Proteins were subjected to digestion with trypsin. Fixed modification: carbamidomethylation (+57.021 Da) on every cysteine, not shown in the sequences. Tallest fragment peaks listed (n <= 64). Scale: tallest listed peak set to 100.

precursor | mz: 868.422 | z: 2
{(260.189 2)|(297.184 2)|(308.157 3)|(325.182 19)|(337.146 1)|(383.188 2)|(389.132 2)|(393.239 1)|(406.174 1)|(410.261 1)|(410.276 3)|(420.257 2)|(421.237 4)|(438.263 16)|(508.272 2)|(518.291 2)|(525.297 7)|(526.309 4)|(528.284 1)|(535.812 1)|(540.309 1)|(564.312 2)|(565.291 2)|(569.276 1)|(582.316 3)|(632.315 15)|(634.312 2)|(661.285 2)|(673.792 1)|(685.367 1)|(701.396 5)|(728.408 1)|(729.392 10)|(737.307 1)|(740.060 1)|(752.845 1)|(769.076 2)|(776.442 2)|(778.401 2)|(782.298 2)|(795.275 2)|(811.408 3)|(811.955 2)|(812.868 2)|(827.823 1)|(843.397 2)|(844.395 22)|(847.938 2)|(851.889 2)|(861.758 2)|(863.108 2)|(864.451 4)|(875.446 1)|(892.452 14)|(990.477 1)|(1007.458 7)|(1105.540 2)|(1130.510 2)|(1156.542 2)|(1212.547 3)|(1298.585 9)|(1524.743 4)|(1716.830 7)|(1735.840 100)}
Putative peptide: NPILSGFYPDPSICR - 0.99
Modifications: only the fixed ones | Molecular formula: C78H118N20O23S | Explained intensity: 77% | Observed mass: 1734.829 Da | Order taken from the database: P9-D10, P11-R15
Fragment ions: 1735.84 = precursor; 844.40 = y7; 325.18 = b3; 438.26 = b4; 632.32 = y5; 892.45 = b8; 729.39 = b7; 1298.59 = y11; 1007.46 = y8; 525.30 = b5; 701.40 = a7; 864.45 = a8; 421.24 = b4-NH3; 1524.74 = y13; 811.41 = y14++; 308.16 = b3-NH3; 410.28 = a4; 582.32 = b6; 564.31 = b6-H2O; 565.29 = b6-NH3; 420.26 = b4-H2O; 508.27 = b5-NH3; 875.45 = b8-NH3